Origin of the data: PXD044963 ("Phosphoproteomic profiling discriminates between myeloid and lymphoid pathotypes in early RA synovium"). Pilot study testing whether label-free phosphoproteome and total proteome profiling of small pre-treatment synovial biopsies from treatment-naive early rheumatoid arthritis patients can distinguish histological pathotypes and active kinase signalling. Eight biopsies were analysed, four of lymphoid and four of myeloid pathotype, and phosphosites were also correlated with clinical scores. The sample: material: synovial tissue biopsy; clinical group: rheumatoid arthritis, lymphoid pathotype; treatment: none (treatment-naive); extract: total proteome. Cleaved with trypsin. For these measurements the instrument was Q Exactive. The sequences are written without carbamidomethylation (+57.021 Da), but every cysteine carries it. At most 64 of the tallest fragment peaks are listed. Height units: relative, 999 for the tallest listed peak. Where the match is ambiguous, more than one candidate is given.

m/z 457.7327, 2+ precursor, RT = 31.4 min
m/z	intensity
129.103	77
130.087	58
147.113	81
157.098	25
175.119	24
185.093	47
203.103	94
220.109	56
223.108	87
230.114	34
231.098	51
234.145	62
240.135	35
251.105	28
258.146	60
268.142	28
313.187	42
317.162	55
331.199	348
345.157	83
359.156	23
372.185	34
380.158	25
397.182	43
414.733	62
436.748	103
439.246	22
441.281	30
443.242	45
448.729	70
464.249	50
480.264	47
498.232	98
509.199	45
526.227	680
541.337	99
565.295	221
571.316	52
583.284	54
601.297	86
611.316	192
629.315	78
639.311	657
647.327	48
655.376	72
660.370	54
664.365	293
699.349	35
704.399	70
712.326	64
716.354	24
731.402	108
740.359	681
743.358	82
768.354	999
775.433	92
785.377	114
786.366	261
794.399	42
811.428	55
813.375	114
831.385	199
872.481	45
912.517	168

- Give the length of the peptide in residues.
  It contains 7 residues.

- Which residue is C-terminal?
  The residue is lysine (K).

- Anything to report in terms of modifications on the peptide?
  Yes, the peptide is modified: cyclisation to pyroglutamate on the N-terminus.

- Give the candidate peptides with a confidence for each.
  - (pyro)-QREELEK	0.95

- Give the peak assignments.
  b6 768.35
a6 740.36
b4 526.23
b5 639.31
a5 611.32
a4 498.23
y1 147.11
y5-H2O 629.32
y1-H2O 129.10
parent-H2O^2 448.73
y2-H2O 258.15
y1-NH3 130.09
y5 647.33
b4-NH3 509.20
b3 397.18
b2 268.14
b3-NH3 380.16

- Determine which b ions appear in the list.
  b2, b3, b4, b5 and b6.

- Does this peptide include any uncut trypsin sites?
  1 left uncut: after R2.

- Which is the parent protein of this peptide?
  Disabled homolog 1 (DAB1, O75553), residues 166 to 172; the same sequence is also encoded elsewhere (other genes: 2).